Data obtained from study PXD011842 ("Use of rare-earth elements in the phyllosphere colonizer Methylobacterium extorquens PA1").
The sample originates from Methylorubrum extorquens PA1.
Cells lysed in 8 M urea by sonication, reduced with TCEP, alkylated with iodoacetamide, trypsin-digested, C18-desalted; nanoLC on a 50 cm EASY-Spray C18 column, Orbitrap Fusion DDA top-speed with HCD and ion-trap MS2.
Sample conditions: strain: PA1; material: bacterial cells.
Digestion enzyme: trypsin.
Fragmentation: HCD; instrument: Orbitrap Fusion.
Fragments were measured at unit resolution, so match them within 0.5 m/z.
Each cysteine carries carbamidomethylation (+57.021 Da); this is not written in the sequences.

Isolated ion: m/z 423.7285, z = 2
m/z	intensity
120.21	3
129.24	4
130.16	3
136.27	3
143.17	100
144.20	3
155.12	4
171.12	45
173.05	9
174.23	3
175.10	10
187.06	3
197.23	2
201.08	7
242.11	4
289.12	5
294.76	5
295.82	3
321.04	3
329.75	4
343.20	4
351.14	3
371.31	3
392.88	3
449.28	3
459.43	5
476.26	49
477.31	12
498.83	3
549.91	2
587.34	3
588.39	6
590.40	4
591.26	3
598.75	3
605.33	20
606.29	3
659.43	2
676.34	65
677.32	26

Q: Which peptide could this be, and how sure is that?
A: AVAEGLMR
Estimated confidence: very strong, 98%

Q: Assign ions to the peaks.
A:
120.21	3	?
129.24	4	?
130.16	3	?
136.27	3	?
143.17	100	a2
144.20	3	?
155.12	4	?
171.12	45	b2
173.05	9	?
174.23	3	?
175.10	10	y1
187.06	3	?
197.23	2	?
201.08	7	?
242.11	4	b3
289.12	5	y2-NH3
294.76	5	?
295.82	3	?
321.04	3	?
329.75	4	?
343.20	4	a4
351.14	3	?
371.31	3	b4
392.88	3	?
449.28	3	?
459.43	5	?
476.26	49	y4
477.31	12	y4 iso1
498.83	3	?
549.91	2	?
587.34	3	y5-H2O
588.39	6	?
590.40	4	?
591.26	3	?
598.75	3	?
605.33	20	y5
606.29	3	y5 iso1
659.43	2	?
676.34	65	y6
677.32	26	y6 iso1

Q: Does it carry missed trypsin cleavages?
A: No, none.